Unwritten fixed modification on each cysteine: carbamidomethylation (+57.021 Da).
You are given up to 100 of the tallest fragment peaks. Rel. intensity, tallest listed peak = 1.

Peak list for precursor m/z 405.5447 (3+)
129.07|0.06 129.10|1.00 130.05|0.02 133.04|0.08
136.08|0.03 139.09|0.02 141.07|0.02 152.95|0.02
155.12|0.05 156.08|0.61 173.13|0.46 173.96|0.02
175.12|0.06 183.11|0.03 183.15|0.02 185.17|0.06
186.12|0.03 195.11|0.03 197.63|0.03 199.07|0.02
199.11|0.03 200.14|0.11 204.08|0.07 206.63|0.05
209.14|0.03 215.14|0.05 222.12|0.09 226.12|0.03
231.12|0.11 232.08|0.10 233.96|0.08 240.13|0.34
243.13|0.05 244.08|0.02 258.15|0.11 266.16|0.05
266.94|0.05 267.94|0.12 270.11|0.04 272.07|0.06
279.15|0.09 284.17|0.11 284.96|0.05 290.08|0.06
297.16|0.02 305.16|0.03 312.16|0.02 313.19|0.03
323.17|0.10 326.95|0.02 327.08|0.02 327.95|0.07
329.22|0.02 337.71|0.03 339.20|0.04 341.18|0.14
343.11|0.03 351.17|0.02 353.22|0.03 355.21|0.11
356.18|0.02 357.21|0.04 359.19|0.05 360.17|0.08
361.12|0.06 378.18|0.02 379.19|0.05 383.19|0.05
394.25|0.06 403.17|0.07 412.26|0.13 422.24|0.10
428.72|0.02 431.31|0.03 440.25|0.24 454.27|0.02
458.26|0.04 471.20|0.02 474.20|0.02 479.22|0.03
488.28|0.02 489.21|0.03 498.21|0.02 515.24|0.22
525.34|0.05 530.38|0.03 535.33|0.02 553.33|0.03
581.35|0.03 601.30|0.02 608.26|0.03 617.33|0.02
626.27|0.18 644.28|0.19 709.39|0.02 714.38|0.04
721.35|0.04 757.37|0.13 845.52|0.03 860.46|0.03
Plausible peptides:
#1 EKTVIECAKH (99%)
Molecular formula: C51H87N15O17S
Bond coverage: 8 of 9
Taxon: Caenorhabditis elegans
Peptide ends: one end was not made by the enzyme
Peak labels:
m/z 156.08: y1
m/z 240.13: b2-H2O
m/z 440.25: b4-H2O
m/z 515.24: y4
m/z 644.28: y5
m/z 626.27: y5-H2O
m/z 341.18: b3-H2O
m/z 757.37: y6
m/z 284.17: y2
m/z 258.15: b2
m/z 355.21: y3
m/z 360.17: int CAK
m/z 133.04: Imm-C(cam)
m/z 403.17: int IEC
m/z 361.12: int ECA
m/z 359.19: b3
m/z 266.16: y2-H2O
m/z 379.19: y6++
m/z 458.26: b4
m/z 489.21: int ECAK
m/z 553.33: b5-H2O
m/z 343.11: int ECA-H2O
m/z 474.20: int IECA
m/z 498.21: y4-NH3
m/z 428.72: y7++
m/z 329.22: int KTV

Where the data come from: Source organism: Caenorhabditis elegans. Digestion was done with chymotrypsin.